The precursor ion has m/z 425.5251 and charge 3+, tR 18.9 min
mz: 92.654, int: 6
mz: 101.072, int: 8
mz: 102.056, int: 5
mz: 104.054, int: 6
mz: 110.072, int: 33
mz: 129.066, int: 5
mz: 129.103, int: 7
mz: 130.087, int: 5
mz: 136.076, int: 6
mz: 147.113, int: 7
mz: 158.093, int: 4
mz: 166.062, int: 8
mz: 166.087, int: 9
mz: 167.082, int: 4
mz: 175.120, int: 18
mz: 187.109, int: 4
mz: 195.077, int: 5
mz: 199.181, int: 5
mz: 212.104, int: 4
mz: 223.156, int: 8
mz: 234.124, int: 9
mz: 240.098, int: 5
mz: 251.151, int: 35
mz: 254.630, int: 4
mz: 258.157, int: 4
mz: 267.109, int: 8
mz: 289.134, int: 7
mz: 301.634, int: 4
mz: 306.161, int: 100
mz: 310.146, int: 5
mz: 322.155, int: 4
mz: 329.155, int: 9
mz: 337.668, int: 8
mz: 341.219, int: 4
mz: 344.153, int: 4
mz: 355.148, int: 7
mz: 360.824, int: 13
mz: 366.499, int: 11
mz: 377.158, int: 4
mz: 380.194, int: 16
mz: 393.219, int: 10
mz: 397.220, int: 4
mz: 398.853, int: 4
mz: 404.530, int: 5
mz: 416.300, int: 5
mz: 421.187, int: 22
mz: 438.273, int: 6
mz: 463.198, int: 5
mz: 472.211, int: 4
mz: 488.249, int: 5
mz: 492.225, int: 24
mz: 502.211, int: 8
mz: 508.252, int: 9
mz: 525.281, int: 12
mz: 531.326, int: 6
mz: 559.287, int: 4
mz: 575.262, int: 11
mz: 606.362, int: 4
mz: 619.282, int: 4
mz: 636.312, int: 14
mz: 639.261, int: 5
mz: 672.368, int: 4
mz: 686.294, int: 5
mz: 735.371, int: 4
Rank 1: LHEQQM(ox)ADMR
Match probability: 0.99
Competing matches: -
Theoretical neutral mass: 1273.5543 Da | Mass error: -0.7 ppm | Bond coverage: 8 of 9 | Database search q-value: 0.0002 | Protein: Myosin-9 (MYH9, A0A671YDP7) | Location: 1208-1217 | Species: Sparus aurata | Stretches of unproven order: L1-H2
Peak labels: 101.072 imm. Q, 102.056 imm. E, 104.054 imm. M, 110.072 imm. H, 158.093 y1-NH3, 175.120 y1, 223.156 a2, 251.151 b2, 254.630 b4++, 267.109 internal-HE, 289.134 y2-NH3, 306.161 y2, 310.146 b5-NH3++, 380.194 b3, 421.187 y3, 492.225 y4, 508.252 b4, 575.262 y5-CH4SO, 619.282 b5-NH3, 636.312 b5, 639.261 y5

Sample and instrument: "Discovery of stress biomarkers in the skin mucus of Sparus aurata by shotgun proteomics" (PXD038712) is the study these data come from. The sample material stems from Sparus aurata. Experimental condition: material: skin mucus; treatment: hypoxia. The digesting enzyme was trypsin. MS used: Q Exactive.